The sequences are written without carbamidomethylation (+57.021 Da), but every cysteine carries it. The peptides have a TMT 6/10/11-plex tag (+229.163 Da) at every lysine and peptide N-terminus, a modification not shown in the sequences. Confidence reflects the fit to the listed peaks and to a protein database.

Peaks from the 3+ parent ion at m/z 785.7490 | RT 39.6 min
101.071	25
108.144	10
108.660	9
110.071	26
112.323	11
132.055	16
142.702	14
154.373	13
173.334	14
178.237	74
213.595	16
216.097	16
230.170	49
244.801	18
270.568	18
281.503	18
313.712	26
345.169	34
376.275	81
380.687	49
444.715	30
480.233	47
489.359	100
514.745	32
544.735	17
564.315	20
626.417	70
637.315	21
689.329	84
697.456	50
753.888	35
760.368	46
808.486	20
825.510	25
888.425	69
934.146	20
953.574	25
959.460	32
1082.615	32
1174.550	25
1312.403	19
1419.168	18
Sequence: DTQDAQASQVEQQAHLK
Conf.: almost certain
PTMs: only the fixed ones
Calculated monoisotopic mass: 2354.2232 Da
Explained intensity: 58%
Taxon: Felis catus
Neutral mass: 2354.225 Da
Order not fixed by the main ion series: D1-D4, S8-Q9
Peak annotations:
101.071	25 <imm. Q>
108.144	10 <?>
108.660	9 <?>
110.071	26 <imm. H>
112.323	11 <?>
132.055	16 <?>
142.702	14 <?>
154.373	13 <?>
173.334	14 <?>
178.237	74 <?>
213.595	16 <?>
216.097	16 <internal SQ>
230.170	49 <intact tag>
244.801	18 <?>
270.568	18 <?>
281.503	18 <?>
313.712	26 <y3 2+>
345.169	34 <?>
376.275	81 <y1>
380.687	49 <?>
444.715	30 <?>
480.233	47 <?>
489.359	100 <y2>
514.745	32 <?>
544.735	17 <?>
564.315	20 <?>
626.417	70 <y3>
637.315	21 <?>
689.329	84 <b4>
697.456	50 <y4>
753.888	35 <?>
760.368	46 <b5>
808.486	20 <y5-NH3>
825.510	25 <y5>
888.425	69 <b6>
934.146	20 <?>
953.574	25 <y6>
959.460	32 <b7>
1082.615	32 <y7>
1174.550	25 <b9>
1312.403	19 <?>
1419.168	18 <?>

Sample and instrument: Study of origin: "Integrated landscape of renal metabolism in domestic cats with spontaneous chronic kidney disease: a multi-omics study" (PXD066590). The sample analysed here came from Felis catus. The sample: material: kidney cortex. The protease here was trypsin. The mass spectrometer used for acquisition was Orbitrap Fusion Lumos.